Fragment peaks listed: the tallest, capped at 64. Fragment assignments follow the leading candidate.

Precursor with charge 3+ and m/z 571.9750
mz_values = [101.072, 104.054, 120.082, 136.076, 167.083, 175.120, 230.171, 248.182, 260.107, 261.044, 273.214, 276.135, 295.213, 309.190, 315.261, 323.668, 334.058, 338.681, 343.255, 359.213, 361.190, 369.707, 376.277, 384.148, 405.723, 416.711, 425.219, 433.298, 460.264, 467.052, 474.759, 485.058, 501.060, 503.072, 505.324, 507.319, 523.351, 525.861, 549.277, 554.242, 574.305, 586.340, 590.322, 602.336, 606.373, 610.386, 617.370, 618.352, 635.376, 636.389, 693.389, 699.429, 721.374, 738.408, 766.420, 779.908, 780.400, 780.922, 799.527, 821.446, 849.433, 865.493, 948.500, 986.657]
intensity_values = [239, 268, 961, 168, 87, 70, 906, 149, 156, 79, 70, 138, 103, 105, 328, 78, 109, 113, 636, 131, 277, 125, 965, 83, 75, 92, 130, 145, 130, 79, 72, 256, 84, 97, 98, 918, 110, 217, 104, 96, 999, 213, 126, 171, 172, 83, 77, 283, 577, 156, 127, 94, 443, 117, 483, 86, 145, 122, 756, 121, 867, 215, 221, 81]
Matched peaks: {"y1": 376.277, "y2": 507.319, "y3": 635.376, "y4": 766.420, "y5": 865.493, "b1": 359.213, "b2": 460.264, "b3": 574.305, "b4": 721.374, "b5": 849.433, "b6": 948.500, "y3-18": 617.370, "y3-17": 618.352, "internal-MQ": 260.107, "internal-FQ": 276.135, "Imm-Q": 101.072, "Imm-M": 104.054, "Imm-F": 120.082, "whole tag": 230.171}
Proposed sequence: (tmt)-ETNFQVMQMK(tmt)
Reliability: 0.99
Elemental formula: C69[13C]8H126N16[15N]2O21S2
Calculated monoisotopic mass: 1712.8995 Da
Error: +2.1 ppm
Taxon: Mus musculus
Residues whose order the peaks leave open: none

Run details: The biological material was derived from Mus musculus. The sample: material: brain; tmt mix: wobbler and wild type; fraction: 12. Peptides were generated by digestion with trypsin. The data come from Q Exactive.